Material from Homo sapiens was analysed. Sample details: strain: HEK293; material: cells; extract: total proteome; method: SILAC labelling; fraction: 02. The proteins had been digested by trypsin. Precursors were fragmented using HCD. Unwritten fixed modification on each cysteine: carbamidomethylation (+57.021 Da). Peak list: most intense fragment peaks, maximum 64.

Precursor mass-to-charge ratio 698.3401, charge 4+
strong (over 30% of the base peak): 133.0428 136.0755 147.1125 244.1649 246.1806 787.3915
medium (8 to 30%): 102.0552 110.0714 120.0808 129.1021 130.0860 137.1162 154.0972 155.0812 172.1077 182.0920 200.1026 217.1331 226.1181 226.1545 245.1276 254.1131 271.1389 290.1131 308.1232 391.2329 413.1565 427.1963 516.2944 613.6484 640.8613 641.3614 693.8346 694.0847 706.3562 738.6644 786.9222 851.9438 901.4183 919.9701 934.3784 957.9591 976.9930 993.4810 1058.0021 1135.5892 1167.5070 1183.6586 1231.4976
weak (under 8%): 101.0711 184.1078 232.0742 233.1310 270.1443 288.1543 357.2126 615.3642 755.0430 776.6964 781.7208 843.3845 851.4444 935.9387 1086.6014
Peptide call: QAACPFYNHEQMGLLRDEALAEVK
Chance of being right: 0.90
Modifications: only the fixed ones
Formula: C121H188N34O38S2
Theoretical neutral mass: 2789.3265 Da
Mass error: +1.7 ppm
Matched intensity: 49%
Precursor neutral mass: 2789.331 Da
Residues the ladder does not order: Q1-A2, F6-Y7, Q11-E22
Fragment annotation:
a1	101.0711
imm(E)	102.0552
imm(H)	110.0714
imm(F)	120.0808
y1-H2O	129.1021
y1-NH3	130.0860
imm(C(cam))	133.0428
imm(Y)	136.0755
y1	147.1125
a2	172.1077
b2-H2O	182.0920
b2	200.1026
y2	246.1806
b3-NH3	254.1131
b3	271.1389
y3-H2O	357.2126
b4-H2O	413.1565
y16+++	613.6484
precursor-H2O++++	693.8346
precursor-NH3++++	694.0847
y19+++	755.0430
y14++	786.9222
y20+++	787.3915
y15++	851.4444
y15++ 13C	851.9438
y16++	919.9701
b8-H2O	934.3784
y17++	976.9930